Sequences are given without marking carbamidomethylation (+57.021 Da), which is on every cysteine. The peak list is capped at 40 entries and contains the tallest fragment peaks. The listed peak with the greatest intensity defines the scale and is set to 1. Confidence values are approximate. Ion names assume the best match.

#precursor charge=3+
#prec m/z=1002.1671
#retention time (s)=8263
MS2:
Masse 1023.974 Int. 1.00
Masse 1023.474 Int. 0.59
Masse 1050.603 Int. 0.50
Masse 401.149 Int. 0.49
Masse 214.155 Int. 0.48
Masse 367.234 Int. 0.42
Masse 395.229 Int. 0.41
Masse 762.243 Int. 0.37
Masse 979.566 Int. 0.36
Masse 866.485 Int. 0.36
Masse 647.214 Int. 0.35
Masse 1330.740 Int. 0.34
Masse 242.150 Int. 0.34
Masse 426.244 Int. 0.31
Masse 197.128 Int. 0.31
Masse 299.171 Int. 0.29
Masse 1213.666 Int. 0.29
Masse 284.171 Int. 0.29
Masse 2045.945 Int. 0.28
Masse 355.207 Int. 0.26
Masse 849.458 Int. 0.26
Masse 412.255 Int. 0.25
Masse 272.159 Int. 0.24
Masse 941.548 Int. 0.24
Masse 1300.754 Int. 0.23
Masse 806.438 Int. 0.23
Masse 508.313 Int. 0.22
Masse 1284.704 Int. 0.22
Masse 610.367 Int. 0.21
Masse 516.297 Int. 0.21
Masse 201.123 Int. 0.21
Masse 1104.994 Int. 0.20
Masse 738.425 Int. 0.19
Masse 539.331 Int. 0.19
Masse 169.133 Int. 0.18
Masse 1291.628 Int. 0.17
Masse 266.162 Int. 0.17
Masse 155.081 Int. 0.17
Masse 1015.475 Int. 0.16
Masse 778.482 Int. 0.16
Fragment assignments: y2 +HK (284.17), y3 +A (355.21), y4 +A (426.24), y5 +L (539.33), y6 +A (610.37), y7 +Q (738.43), y8 +Q (866.49), y9 +I (979.57), y10 +A (1050.60), y11 +Y (1213.67), y12 +A (1284.70), y19 (2045.95), y19(2+) (1023.47), y20(2+) +Y (1104.99), b2 +QI (242.15), b3 +G (299.17), b4 +L (412.26), y2-H2O (266.16), y8-NH3 (849.46), b4-NH3 (395.23), b5-NH3 (508.31), b8-H2O (778.48), b9-H2O (941.55), a2 (214.16), int PG (155.08), int LS (201.12), int SLA (272.16), int PGMD (401.15), int PGMDMD (647.21), y19(2+) iso1 (1023.97)
Peptide call: QIGLLSLAYPGMDMDDAYAIQQALAAHK
Confidence: 99%
Next best: n/a
Molecular formula: C133H210N34O41S2; Error: -1.3 ppm; Share of listed intensity explained: 78%; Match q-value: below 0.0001; Species: Ruegeria pomeroyi

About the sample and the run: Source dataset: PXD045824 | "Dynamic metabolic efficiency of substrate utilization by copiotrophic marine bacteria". Species in the dataset: Alteromonas macleodii and Ruegeria pomeroyi DSS-3. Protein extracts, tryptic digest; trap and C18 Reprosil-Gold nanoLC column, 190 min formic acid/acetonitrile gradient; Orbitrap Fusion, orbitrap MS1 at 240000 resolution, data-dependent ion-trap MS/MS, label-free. Sample details: strain: DSS-3; material: cells; medium: glucose + acetate. Proteolysis: trypsin. Instrument: Orbitrap Fusion.